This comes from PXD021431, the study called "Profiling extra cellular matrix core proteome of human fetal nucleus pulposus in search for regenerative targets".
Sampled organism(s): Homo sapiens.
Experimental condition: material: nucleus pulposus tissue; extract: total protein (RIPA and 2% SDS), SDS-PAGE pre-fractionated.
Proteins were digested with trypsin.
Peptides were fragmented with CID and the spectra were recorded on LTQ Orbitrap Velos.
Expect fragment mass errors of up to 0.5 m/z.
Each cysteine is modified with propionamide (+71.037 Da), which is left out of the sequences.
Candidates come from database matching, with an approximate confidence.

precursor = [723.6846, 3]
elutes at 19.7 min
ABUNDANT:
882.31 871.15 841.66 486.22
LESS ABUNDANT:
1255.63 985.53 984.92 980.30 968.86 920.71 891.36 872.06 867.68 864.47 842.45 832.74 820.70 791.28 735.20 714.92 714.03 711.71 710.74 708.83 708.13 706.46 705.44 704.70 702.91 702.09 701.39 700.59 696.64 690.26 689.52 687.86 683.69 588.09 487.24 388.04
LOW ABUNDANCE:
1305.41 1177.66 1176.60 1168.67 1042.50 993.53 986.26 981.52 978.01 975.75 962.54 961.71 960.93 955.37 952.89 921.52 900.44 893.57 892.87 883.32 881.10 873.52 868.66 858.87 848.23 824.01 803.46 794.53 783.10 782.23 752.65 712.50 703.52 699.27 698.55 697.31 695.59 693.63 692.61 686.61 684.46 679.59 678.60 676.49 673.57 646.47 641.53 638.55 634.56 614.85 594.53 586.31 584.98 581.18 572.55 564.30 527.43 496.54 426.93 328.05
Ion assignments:
* 388.04 = y_4
* 588.09 = y_6
* 735.20 = y_7
* 864.47 = y_8
* 695.59 = y_13++
* 803.46 = y_16++
* 867.68 = y_17++
* 978.01 = y_19++
* 564.30 = b_5
* 980.30 = b_10
* 1176.60 = b_12
* 1305.41 = b_13
* 791.28 = b_15++
* 841.66 = b_16++
* 891.36 = b_17++
* 708.83 = b_14-H2O++
* 832.74 = b_16-H2O++
* 882.31 = b_17-H2O++
* 968.86 = y_19-H2O++ or b_19++
* 1177.66 = b_12 iso1
What it could be:
  ITYGETGGNSPVQ(+0.98)EFTVPGSK - probable, 90%
  ITYGETGGN(+0.98)SPVQEFTVPGSK - outside chance, 5%
The peaks do not settle the modification site.
Mods: deamidation on Q13
Elemental formula: C95H145N23O35
Precursor mass error: +2.1 ppm
Bonds covered: 11 of 20
Source protein: Fibronectin (FN1, P02751)
Order not fixed by the main ion series: I1-T2, Y3-G4, T6-G8, N9-S10, P11-V12, P18-K21